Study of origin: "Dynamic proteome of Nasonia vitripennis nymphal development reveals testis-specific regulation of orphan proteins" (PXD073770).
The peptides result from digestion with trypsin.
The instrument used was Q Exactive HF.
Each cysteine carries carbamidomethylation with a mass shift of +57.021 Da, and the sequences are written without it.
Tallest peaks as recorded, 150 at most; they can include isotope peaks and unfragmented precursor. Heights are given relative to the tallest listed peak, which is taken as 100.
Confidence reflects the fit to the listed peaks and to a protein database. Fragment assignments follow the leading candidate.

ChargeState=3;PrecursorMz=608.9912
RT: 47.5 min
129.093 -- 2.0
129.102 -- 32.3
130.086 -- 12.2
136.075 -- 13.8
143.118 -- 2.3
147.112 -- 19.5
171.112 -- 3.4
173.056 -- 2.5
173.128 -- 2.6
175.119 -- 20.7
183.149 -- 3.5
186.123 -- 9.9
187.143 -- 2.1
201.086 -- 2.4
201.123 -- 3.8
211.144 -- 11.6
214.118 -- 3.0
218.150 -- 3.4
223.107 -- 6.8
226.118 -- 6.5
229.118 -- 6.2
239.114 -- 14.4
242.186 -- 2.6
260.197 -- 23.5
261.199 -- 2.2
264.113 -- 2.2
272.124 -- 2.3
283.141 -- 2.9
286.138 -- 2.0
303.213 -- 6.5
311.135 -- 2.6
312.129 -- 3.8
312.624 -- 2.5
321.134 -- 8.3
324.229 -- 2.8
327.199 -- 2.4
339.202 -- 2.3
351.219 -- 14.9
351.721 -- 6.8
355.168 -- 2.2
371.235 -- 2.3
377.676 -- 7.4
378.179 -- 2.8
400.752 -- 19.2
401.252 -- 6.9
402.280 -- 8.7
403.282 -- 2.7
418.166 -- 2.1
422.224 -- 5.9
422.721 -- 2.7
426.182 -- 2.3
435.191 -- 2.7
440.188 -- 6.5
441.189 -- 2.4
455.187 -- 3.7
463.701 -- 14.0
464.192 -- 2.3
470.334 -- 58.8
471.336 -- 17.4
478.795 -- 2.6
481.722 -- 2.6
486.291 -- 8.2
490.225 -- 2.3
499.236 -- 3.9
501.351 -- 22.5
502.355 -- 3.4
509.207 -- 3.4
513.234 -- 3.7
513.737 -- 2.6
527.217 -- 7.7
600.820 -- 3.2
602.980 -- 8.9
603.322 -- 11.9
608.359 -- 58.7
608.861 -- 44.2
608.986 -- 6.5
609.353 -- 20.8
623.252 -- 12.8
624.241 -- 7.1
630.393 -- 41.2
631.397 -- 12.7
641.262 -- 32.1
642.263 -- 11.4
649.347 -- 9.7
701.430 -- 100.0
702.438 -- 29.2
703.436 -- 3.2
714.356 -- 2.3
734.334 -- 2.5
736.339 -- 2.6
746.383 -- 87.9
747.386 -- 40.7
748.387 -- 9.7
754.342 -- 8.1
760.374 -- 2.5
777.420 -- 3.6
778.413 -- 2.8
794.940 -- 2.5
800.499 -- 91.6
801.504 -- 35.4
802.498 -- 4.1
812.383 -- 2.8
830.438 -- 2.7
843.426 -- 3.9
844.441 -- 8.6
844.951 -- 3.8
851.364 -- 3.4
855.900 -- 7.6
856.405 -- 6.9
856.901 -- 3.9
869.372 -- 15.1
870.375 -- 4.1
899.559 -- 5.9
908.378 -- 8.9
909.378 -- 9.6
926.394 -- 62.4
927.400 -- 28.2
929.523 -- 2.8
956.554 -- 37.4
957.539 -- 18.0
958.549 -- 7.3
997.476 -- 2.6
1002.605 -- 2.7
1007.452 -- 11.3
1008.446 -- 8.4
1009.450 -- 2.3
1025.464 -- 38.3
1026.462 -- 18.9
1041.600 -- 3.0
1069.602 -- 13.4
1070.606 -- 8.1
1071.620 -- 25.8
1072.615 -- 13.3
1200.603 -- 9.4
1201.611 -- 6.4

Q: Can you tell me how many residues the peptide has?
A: Its length is 17 residues.

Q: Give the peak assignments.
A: 143.118 int(VA-CO), 171.112 int(VA), 173.056 int(DG), 175.119 y1, 201.086 int(AE), 201.123 int(LD-CO), 229.118 int(LD), 239.114 b2, 264.113 b5++, 272.124 int(DGV), 286.138 int(LDG), 303.213 y2, 312.129 b6-H2O++, 312.624 b6-NH3++, 321.134 b6++, 327.199 int(GVVA), 351.219 y6++, 351.721 y6++ isotope, 377.676 b7++, 378.179 b7++ isotope, 400.752 y7++, 401.252 y7++ isotope, 402.280 y3, 403.282 y3 isotope, 426.182 b8-H2O++, 435.191 b8++, 440.188 b4, 441.189 b4 isotope, 455.187 b9-NH3++, 463.701 b9++, 478.795 y9++, 501.351 y4, 502.355 y4 isotope, 509.207 b5-H2O, 513.234 b10++, 513.737 b10++ isotope, 527.217 b5, 602.980 p-H2O+++, 603.322 p-NH3+++, 608.986 p+++, 623.252 b6-H2O, 624.241 b6-NH3, 630.393 y5, 631.397 y5 isotope, 641.262 b6, 642.263 b6 isotope, 701.430 y6, 702.438 y6 isotope, 703.436 y6 2nd isotope, 736.339 b7-H2O, 754.342 b7, 800.499 y7, 801.504 y7 isotope, 844.441 y16++, 851.364 b8-H2O, 869.372 b8, 870.375 b8 isotope, 899.559 y8, 908.378 b9-H2O, 909.378 b9-NH3, 926.394 b9, 927.400 b9 isotope, 1007.452 b10-H2O, 1025.464 b10, 1026.462 b10 isotope, 1071.620 y10, 1072.615 y10 isotope

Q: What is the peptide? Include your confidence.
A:
  HTSNSNLDGVVAEVVKR (secure, 99%)